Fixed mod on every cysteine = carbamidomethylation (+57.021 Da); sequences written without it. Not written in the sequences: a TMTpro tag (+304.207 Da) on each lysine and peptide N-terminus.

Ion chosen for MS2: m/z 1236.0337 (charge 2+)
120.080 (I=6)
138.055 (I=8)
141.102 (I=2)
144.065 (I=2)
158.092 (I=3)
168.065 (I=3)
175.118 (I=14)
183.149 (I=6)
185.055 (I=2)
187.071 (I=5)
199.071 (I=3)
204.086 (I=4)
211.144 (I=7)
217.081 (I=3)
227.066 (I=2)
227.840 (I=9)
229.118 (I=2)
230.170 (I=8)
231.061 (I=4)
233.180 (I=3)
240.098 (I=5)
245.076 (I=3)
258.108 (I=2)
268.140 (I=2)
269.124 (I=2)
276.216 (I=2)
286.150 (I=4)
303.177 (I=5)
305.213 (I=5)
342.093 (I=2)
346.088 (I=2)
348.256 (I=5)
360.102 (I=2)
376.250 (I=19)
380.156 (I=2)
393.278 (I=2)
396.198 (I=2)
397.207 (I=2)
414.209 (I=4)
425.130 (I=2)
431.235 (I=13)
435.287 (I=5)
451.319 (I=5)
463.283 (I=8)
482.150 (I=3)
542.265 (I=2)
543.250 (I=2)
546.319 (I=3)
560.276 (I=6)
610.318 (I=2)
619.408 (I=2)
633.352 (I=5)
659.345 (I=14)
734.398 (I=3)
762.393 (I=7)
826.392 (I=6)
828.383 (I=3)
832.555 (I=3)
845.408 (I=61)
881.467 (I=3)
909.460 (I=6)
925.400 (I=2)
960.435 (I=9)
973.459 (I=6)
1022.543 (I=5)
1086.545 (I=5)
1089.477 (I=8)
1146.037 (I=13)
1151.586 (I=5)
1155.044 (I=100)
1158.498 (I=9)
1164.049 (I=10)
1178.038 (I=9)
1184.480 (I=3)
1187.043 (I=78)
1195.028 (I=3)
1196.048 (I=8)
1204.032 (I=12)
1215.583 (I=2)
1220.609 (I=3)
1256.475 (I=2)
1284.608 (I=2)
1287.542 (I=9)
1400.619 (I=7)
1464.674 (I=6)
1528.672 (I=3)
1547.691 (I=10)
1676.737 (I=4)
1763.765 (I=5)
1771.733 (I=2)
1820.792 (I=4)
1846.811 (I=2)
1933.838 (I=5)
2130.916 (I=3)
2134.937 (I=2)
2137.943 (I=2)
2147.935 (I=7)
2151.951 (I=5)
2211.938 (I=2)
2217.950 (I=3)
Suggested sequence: ASM[Oxidation]SEFLES[Phospho]EDGEVEQQR 0.99
Modified residues: oxidation on M3 and phosphorylation on S9
Matched intensity: 59%
Backbone bonds with an ion: 15 of 17
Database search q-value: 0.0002
Protein's organism: Homo sapiens
Order not fixed by the main ion series: S4-E5, G12-E13
Peak identities: {"F immonium": 120.080, "y1-NH3": 158.092, "y1": 175.118, "int(GE)": 187.071, "int(SE-H2O)": 199.071, "int(SE)": 217.081, "int(ED-H2O)": 227.066, "int(EV)": 229.118, "int(EQ-H2O)": 240.098, "int(ED)": 245.076, "int(EQ)": 258.108, "y2-NH3": 286.150, "y2": 303.177, "cleaved tag": 305.213, "a1": 348.256, "b1": 376.250, "y3-NH3": 414.209, "y3": 431.235, "a2": 435.287, "b2": 463.283, "y4-H2O": 542.265, "y4-NH3": 543.250, "b3-CH4SO": 546.319, "y4": 560.276, "b3": 610.318, "b4-CH4SO": 633.352, "y5": 659.345, "b5-CH4SO": 762.393, "b5": 826.392, "y7-NH3": 828.383, "y7": 845.408, "b6-CH4SO": 909.460, "y8": 960.435, "b6": 973.459, "b7-CH4SO": 1022.543, "b7": 1086.545, "y9": 1089.477, "b8-CH4SO": 1151.586, "y10-H3PO4": 1158.498, "prec-H3PO4 2+": 1187.043, "prec-CH4SO 2+": 1204.032, "b8": 1215.583, "y10": 1256.475, "b9-H3PO4": 1284.608, "y11-H3PO4": 1287.542, "y12-H3PO4": 1400.619, "b11-H3PO4": 1528.672, "y13-H3PO4": 1547.691, "y14-H3PO4": 1676.737, "y15-H3PO4": 1763.765}

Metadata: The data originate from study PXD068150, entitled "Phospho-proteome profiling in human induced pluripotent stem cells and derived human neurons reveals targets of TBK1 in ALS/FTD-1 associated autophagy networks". The sample was prepared from Homo sapiens. Sample details: method: TMTpro 18-plex, Orbitrap HCD MS2. For digestion, trypsin was used. The fragments were produced by HCD.